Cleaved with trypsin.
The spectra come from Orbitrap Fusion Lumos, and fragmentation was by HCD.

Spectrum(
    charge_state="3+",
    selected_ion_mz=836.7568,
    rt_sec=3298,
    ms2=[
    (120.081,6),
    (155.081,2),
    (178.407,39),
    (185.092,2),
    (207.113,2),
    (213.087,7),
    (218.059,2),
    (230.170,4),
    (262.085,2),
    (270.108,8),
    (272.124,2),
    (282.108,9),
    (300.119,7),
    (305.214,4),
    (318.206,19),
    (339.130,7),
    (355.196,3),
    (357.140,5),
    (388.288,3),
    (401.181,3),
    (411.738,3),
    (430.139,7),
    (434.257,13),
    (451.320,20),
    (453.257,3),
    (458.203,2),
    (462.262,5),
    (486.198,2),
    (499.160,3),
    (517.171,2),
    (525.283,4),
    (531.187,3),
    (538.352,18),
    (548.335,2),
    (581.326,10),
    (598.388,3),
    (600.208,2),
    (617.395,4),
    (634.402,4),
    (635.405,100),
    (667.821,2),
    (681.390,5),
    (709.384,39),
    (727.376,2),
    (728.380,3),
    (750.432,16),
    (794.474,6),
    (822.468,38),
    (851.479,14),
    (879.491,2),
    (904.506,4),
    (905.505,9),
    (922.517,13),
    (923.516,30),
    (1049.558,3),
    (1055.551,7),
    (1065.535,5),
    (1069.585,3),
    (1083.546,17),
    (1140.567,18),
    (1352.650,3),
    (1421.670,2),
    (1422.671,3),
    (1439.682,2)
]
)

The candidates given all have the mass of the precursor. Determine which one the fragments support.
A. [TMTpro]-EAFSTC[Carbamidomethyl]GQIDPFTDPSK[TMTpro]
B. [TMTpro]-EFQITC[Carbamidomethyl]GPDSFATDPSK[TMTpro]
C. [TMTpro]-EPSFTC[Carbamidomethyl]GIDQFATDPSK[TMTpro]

B = [TMTpro]-EFQITC[Carbamidomethyl]GPDSFATDPSK[TMTpro].

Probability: 99%
What each peak is:
m/z 120.081: immonium F
m/z 155.081: int(GP)
m/z 185.092: int(PS)
m/z 213.087: int(PD)
m/z 218.059: int(C[Carbamidomethyl]G)
m/z 262.085: int(TC[Carbamidomethyl])
m/z 270.108: int(GPD)
m/z 282.108: int(PDS-H2O)
m/z 300.119: int(PDS)
m/z 305.214: intact tag
m/z 318.206: y3++
m/z 357.140: int(GPDS)
m/z 430.139: int(C[Carbamidomethyl]GPD)
m/z 434.257: b1
m/z 451.320: y1
m/z 538.352: y2
m/z 581.326: b2
m/z 617.395: y3-H2O
m/z 635.405: y3
m/z 681.390: a3
m/z 709.384: b3
m/z 750.432: y4
m/z 794.474: a4
m/z 822.468: b4
m/z 851.479: y5
m/z 904.506: y6-H2O
m/z 905.505: b5-H2O
m/z 922.517: y6
m/z 923.516: b5
m/z 1055.551: a6
m/z 1065.535: b6-H2O
m/z 1069.585: y7
m/z 1083.546: b6
m/z 1140.567: b7
m/z 1352.650: b9
m/z 1421.670: b10-H2O
m/z 1422.671: b10-H2O isotope
m/z 1439.682: b10